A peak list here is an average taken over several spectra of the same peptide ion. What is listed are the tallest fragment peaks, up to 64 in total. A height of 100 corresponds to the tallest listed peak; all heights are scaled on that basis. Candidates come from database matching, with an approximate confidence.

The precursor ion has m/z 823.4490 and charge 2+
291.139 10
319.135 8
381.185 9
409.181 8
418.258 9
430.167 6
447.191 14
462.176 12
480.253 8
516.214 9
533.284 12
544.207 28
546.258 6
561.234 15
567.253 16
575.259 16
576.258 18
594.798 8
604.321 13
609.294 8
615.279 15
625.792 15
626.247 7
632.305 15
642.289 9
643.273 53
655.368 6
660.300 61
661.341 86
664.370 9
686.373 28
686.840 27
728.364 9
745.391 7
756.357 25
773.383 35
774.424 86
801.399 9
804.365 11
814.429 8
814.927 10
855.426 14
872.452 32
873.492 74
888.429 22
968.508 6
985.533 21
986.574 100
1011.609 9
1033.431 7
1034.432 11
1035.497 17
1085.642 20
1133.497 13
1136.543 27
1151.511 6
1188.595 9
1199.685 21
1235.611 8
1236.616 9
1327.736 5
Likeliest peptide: GGGFQNVLVIGADALSK [99%]
Elemental formula: C73H120N20O23
Intensity explained: 69%
Cleavages seen: 10 of 16
Identified fragments: a4 at 291.14, b4 at 319.14, y4 at 418.26, b5-NH3 at 430.17, b5 at 447.19, y5 at 533.28, b6-NH3 at 544.21, b6 at 561.23, y6 at 604.32, a7 at 632.31, b7-H2O at 642.29, b7-NH3 at 643.27, y13-H2O²⁺ at 655.37, b7 at 660.30, y7 at 661.34, y13²⁺ at 664.37, a8 at 745.39, b8-NH3 at 756.36, b8 at 773.38, y8 at 774.42, precursor-H2O²⁺ at 814.43, precursor-NH3²⁺ at 814.93, b9-NH3 at 855.43, b9 at 872.45, y9 at 873.49, b10-NH3 at 968.51, b10 at 985.53, y10 at 986.57, y11 at 1085.64, y12 at 1199.69, y13 at 1327.74

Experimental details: This sample is of Zea mays origin. The data were collected using CID fragmentation.